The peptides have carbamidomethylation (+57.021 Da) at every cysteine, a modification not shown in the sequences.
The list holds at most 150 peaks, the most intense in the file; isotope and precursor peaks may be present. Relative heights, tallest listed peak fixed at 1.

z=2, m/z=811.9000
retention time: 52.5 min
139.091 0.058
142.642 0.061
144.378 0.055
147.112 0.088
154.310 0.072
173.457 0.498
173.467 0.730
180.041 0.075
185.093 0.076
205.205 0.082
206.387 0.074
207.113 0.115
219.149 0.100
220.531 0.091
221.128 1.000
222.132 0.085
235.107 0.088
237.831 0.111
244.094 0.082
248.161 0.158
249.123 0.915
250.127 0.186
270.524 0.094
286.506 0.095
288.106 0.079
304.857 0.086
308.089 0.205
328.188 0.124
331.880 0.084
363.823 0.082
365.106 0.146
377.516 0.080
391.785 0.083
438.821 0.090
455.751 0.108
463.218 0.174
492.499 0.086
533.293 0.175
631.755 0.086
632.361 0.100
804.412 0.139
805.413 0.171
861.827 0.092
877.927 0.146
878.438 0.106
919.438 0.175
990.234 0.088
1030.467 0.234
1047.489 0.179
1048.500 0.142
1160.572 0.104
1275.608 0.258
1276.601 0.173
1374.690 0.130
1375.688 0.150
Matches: {"TFVDLQDGDVGDITK": "99%"}
Chemical formula: C70H111N17O27
Intensity explained: 50%
Bond coverage: 10 of 14
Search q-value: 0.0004
Neutral mass: 1621.785 Da
Stretches of unproven order: T1-F2, G8-D9, G11-I13
What each peak is:
- 147.112: y1
- 248.161: y2
- 533.293: y5
- 632.361: y6
- 804.412: y8
- 919.438: y9
- 1047.489: y10
- 1160.572: y11
- 1275.608: y12
- 249.123: b2
- 463.218: b4
- 1030.467: y10-NH3
- 221.128: a2
- 244.094: internal QD
- 328.188: internal VDL
- 222.132: a2 iso1
- 250.127: b2 iso1
- 1048.500: y10 iso1
- 1276.601: y12 iso1

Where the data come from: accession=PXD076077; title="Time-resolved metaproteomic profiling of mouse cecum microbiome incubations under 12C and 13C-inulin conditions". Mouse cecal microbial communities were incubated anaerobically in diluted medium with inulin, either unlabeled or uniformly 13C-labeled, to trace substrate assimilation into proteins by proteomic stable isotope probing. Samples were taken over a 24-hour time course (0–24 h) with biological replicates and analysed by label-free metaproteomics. The protease here was trypsin. Fragmentation: HCD; instrument: Orbitrap Fusion.